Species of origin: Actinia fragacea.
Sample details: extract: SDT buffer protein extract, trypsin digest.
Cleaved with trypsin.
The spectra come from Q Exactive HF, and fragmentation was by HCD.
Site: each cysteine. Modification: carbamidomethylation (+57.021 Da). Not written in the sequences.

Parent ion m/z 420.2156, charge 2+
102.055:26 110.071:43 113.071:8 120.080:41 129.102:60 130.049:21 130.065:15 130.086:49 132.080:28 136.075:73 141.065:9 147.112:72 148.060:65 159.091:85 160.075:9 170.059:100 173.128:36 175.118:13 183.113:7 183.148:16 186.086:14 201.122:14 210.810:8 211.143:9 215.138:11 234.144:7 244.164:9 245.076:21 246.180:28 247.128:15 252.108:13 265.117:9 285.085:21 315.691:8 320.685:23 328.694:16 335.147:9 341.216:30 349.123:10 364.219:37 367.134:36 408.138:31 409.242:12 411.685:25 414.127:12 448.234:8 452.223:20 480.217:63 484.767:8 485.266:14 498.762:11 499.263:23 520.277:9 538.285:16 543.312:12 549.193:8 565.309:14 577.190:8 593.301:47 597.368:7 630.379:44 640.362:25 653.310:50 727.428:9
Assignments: 102.06 (immonium E); 110.07 (immonium H); 130.05 (y1-H2O); 148.06 (y1); 247.13 (y2); 252.11 (b2); 349.12 (b3-H2O); 367.13 (b3); 452.22 (a4); 480.22 (b4); 565.31 (a5); 593.30 (b5)
Likeliest peptide: HNDILVE (highly likely, 95%)
Modified residues: none; Formula: C36H58N10O13; Mass error: -2.2 ppm; Matched intensity: 23%; Protein: Protein disulfide-isomerase (LOC116301764, A0A6P8IJX6); Observed mass: 838.417 Da